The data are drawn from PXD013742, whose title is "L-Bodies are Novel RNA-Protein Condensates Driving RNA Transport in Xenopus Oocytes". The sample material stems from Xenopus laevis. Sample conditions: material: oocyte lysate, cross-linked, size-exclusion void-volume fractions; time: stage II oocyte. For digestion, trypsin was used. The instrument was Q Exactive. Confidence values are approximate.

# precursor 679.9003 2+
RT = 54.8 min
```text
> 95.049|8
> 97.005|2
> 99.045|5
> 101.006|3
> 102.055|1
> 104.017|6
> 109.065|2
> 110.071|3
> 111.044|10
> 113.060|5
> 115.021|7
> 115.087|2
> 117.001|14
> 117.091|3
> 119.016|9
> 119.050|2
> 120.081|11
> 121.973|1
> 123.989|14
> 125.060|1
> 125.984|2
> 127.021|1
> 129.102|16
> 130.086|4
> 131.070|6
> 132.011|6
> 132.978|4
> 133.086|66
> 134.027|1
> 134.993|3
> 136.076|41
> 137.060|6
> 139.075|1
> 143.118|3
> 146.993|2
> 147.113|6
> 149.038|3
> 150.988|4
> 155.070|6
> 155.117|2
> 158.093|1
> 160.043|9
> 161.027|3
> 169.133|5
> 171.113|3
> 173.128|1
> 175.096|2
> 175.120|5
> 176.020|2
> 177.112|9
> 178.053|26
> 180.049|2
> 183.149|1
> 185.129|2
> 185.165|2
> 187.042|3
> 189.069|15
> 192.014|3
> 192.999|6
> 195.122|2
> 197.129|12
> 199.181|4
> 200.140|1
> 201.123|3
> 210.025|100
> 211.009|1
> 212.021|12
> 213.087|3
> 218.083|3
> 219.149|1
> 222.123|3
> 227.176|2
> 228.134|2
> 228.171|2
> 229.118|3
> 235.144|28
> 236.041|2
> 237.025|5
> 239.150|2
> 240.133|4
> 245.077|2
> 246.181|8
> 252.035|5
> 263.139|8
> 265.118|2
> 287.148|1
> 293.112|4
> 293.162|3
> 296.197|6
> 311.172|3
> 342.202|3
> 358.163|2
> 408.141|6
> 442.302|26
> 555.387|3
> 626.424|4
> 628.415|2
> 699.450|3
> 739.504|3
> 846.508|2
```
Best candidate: VYEDLLAIPVVK
Conf.: 0.99
Mods: none | Elemental formula: C65H107N13O18 | Matched intensity: 22% | Taxon: Xenopus laevis | Measured neutral mass: 1357.786 Da | Residues the ladder does not order: V1-Y2, E3-L5, P9-V10
Annotation: 102.055 imm(E), 129.102 y1-18, 130.086 y1-17, 136.076 imm(Y), 147.113 y1, 228.171 y2-18, 235.144 a2, 246.181 y2, 263.139 b2, 442.302 y4, 555.387 y5, 626.424 y6, 739.504 y7